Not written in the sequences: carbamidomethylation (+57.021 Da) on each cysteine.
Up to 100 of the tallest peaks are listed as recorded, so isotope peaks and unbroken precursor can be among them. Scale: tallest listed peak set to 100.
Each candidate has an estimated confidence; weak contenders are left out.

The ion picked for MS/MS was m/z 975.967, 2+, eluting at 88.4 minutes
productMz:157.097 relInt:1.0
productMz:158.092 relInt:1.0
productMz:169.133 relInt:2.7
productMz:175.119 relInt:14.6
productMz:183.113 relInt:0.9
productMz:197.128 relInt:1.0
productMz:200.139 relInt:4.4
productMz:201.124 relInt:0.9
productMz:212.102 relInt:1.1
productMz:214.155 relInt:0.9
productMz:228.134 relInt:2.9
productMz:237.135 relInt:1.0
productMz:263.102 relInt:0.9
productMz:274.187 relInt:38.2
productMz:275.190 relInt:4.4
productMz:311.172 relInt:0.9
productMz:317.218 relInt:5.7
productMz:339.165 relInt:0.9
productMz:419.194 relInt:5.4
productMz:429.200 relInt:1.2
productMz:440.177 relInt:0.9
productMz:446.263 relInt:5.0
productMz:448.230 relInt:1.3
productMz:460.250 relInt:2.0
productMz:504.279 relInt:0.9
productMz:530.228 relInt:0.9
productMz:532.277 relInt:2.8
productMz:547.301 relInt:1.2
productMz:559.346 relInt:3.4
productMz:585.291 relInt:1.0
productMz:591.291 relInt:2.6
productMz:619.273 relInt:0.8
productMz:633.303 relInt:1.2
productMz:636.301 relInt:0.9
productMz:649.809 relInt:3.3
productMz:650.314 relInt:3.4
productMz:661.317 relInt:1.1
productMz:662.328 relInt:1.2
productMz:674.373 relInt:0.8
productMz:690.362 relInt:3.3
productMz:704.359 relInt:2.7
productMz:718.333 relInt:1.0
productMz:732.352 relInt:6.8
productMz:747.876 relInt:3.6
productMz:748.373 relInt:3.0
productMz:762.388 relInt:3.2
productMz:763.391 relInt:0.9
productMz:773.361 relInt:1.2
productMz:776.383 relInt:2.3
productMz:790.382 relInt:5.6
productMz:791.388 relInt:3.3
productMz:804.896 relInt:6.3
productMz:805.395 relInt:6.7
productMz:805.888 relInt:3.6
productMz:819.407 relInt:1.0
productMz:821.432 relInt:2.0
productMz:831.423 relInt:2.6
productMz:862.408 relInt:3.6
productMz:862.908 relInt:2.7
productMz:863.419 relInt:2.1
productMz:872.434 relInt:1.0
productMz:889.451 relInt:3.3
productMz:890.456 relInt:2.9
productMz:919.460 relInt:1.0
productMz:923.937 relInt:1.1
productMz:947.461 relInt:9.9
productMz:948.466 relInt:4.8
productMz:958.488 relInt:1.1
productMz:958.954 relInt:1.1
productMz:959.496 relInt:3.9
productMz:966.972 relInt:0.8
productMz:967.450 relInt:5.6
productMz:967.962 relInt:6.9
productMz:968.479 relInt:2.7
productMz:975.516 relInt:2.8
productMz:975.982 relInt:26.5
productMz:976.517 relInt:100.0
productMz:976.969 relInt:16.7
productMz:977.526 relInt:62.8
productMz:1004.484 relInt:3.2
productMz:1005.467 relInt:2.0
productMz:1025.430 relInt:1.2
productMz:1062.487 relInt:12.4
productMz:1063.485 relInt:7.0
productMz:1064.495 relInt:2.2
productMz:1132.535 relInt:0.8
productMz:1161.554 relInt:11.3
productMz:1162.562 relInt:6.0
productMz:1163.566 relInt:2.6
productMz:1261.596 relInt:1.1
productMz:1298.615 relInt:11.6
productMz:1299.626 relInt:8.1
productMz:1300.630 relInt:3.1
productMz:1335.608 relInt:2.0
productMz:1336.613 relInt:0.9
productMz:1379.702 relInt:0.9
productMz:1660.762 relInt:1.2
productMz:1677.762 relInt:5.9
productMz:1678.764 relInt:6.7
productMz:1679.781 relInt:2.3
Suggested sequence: NLDGGPVHVDGAEVMADVR
Confidence in the match: firm
Molecular formula: C81H131N25O29S
Theoretical neutral mass: 1949.9265 Da
Intensity explained: 45%
Cleavages seen: 14 of 18
Source protein: Glucose-6-phosphate isomerase (pgi, Q5LRS9)
Protein positions: 92-110
Protein's organism: Ruegeria pomeroyi
Neutral mass: 1949.919 Da
Stretches of unproven order: N1-L2, P6-V7, G11-A12, A16-D17
Ion assignments: 158.09: y1-NH3 | 169.13: internal-PV-CO | 175.12: y1 | 197.13: internal-PV | 200.14: a2 | 212.10: internal-GGP | 228.13: b2 | 237.14: internal-VH | 274.19: y2 | 275.19: y2 isotope | 311.17: internal-GGPV | 440.18: b5-NH3 | 460.25: y4 | 591.29: y5 | 636.30: b7-NH3 | 649.81: y12++ | 650.31: y12++ isotope | 690.36: y6 | 747.88: y14++ | 748.37: y14++ isotope | 762.39: a8 | 763.39: a8 isotope | 773.36: b8-NH3 | 776.38: y15++ | 790.38: b8 | 791.39: b8 isotope | 804.90: y16++ | 805.40: y16++ isotope | 819.41: y7 | 862.41: y17++ | 862.91: y17++ isotope | 872.43: b9-NH3 | 889.45: b9 | 890.46: b9 isotope | 947.46: y9 | 948.47: y9 isotope | 966.97: parent-H2O++ | 967.45: parent-NH3++ | 1004.48: b10 | 1062.49: y10 | 1063.49: y10 isotope | 1064.50: y10 2nd isotope | 1132.54: b12 | 1161.55: y11 | 1162.56: y11 isotope | 1163.57: y11 2nd isotope | 1261.60: b13 | 1298.62: y12 | 1299.63: y12 isotope | 1300.63: y12 2nd isotope | 1677.76: b17 | 1678.76: b17 isotope | 1679.78: b17 2nd isotope

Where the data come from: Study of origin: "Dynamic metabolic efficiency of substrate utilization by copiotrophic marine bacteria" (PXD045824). The study covers Alteromonas macleodii and Ruegeria pomeroyi DSS-3. Sample conditions: strain: DSS-3; material: cells; medium: acetate. Protein cleavage by trypsin. Analysis was carried out on Orbitrap Fusion.